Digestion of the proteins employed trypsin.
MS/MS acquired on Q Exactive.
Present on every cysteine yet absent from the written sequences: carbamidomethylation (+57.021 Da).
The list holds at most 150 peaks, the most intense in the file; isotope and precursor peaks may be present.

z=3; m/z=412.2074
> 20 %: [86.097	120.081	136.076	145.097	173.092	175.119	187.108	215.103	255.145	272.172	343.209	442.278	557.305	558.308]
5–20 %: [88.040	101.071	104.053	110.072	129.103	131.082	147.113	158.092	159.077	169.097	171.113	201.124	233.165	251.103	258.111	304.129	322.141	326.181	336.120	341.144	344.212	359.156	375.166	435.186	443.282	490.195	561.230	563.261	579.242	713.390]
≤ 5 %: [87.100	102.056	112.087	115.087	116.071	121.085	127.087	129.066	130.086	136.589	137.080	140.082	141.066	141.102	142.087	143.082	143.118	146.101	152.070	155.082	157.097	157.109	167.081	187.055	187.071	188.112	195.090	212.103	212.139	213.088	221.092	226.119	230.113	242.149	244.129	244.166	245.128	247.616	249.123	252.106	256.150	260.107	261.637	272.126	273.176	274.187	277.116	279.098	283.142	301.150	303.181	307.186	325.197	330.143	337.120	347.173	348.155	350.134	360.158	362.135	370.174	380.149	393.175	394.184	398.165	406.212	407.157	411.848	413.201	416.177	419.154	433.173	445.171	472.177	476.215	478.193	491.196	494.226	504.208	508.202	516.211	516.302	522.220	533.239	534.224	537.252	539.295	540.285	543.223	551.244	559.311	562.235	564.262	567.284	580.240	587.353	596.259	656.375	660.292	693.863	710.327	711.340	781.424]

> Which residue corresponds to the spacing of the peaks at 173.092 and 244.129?
The match is alanine (A): gap 71.037, residue mass 71.037.

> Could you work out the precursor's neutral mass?
Evaluating 3 × (m/z − 1.00728) gives 1233.600 Da.

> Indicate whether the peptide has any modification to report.
No modification to report.

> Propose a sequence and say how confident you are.
TAADYGVDVAPR (very strong, 99%)

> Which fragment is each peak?
mz,ion
88.04,Imm-D
112.09,Imm-R-NH3
115.09,internal AA-CO
129.10,internal GV-CO
136.08,Imm-Y
136.59,y2 2+
137.08,Imm-Y isotope
141.10,internal AP-CO
143.08,internal AA
143.12,internal VA-CO
145.10,a2
146.10,a2 isotope
155.08,b2-H2O
157.10,internal GV
157.11,y1-H2O
158.09,y1-NH3
159.08,internal AD-CO
169.10,internal AP
171.11,internal VA
173.09,b2
175.12,y1
187.07,internal AD
187.11,internal VD-CO
188.11,internal VD-CO isotope
215.10,internal VD
221.09,internal YG
226.12,b3-H2O
244.13,b3
251.10,internal DY-CO
252.11,internal DY-CO isotope
255.15,y2-NH3
256.15,y2-NH3 isotope
258.11,internal AAD
272.13,internal GVD
272.17,y2
273.18,y2 isotope
279.10,internal DY
325.20,y3-H2O
326.18,y3-NH3
336.12,internal DYG
337.12,internal DYG isotope
341.14,b4-H2O
343.21,y3
344.21,y3 isotope
350.13,internal ADY
359.16,b4
360.16,b4 isotope
407.16,internal ADYG
435.19,internal DYGV
442.28,y4
443.28,y4 isotope
494.23,a5
504.21,b5-H2O
522.22,b5
539.30,y5-H2O
551.24,a6
557.31,y5
558.31,y5 isotope
559.31,y5 2nd isotope
561.23,b6-H2O
562.24,b6-H2O isotope
567.28,y11 2+
579.24,b6
580.24,b6 isotope
656.38,y6
713.39,y7

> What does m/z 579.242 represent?
The ion b6 accounts for m/z 579.242: the first 6 residues (TAADYG), charge 1+.

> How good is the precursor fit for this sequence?
Referenced to the computed m/z of 412.2069, the error is +1.1 ppm.